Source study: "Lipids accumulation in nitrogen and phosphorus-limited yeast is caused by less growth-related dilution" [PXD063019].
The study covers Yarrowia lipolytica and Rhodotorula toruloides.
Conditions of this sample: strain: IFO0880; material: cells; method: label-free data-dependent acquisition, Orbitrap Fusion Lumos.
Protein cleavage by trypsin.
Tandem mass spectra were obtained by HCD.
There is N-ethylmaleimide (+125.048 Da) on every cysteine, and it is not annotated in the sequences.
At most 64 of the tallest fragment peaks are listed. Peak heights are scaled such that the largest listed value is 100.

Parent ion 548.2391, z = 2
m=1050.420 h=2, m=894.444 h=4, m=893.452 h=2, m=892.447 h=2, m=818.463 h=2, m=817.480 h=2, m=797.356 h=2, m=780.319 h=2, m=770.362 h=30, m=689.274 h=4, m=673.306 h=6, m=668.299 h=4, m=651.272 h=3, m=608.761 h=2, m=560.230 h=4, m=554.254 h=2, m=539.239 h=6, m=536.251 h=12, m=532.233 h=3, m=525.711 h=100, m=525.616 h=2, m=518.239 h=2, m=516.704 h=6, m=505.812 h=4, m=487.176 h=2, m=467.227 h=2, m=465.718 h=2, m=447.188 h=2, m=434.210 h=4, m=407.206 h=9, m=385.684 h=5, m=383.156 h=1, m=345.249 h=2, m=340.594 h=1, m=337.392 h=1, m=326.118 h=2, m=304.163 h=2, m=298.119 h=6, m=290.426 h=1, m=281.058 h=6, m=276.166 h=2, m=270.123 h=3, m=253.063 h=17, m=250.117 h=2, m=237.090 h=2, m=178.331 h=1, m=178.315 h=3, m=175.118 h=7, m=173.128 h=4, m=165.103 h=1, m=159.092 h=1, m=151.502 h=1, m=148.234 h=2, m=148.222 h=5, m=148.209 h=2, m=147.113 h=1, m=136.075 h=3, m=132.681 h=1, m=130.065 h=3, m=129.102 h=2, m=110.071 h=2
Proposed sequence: CPPHEMTR (confidence 99%)
Modified residues: only the fixed ones
Calculated mass: 1094.4637 Da
Intensity explained: 33%
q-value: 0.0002
Measured neutral mass: 1094.464 Da
Peak assignments: y1 175.118, y2 276.166, y3 407.206, y4 536.251, y5 673.306, y6 770.362, y6^2+ 385.684, y7^2+ 434.210, b2 326.118, b4 560.230, b5 689.274, y4-H2O 518.239, a2 298.119, a4 532.233, p-H2O^2+ 539.239, Imm-H 110.071